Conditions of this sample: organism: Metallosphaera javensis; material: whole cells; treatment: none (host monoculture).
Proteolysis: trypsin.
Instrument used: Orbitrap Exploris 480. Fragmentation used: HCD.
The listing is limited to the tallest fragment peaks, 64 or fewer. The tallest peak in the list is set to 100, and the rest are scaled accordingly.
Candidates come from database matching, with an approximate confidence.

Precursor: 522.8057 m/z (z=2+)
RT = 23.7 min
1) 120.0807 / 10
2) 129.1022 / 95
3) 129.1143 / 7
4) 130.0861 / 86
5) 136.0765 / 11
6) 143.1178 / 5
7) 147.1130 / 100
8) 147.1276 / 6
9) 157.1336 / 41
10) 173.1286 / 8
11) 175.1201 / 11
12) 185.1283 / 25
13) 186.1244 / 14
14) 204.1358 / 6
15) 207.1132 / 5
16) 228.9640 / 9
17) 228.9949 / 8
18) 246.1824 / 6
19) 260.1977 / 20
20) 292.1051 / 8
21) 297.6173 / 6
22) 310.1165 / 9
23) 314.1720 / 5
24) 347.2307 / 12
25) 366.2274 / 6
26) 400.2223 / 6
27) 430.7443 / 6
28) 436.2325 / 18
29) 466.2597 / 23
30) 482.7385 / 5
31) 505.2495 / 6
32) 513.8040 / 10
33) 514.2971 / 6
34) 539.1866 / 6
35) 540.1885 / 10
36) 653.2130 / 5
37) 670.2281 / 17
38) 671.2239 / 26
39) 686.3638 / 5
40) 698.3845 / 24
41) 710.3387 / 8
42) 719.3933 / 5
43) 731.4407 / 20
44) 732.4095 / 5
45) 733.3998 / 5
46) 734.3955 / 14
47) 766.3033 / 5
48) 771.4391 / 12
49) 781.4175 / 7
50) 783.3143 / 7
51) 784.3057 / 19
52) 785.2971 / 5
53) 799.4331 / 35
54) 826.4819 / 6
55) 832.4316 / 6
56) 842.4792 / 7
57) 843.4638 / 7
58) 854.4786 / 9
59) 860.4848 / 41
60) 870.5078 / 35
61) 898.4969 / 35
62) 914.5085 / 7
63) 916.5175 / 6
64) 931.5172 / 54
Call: LAELRDTVK (prob. 99%)
Modifications: none | Elemental formula: C45H81N13O15 | Theoretical neutral mass: 1043.5975 Da | Mass error: -0.6 ppm | Bonds covered: 6 of 8 | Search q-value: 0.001
Peaks accounted for:
y1-H2O 129.1022
immonium R 129.1143
y1-NH3 130.0861
y1 147.1130
a2 157.1336
b2 185.1283
y2 246.1824
b3 314.1720
y3 347.2307
y6 2+ 366.2274
b7 2+ 400.2223
y7 2+ 430.7443
y8 2+ 466.2597
parent-H2O 2+ 513.8040
parent-NH3 2+ 514.2971
b6 698.3845
y6 731.4407
a7 771.4391
b7-H2O 781.4175
b7 799.4331
y7-H2O 842.4792
y7-NH3 843.4638
y7 860.4848
a8 870.5078
b8 898.4969
y8-NH3 914.5085
y8 931.5172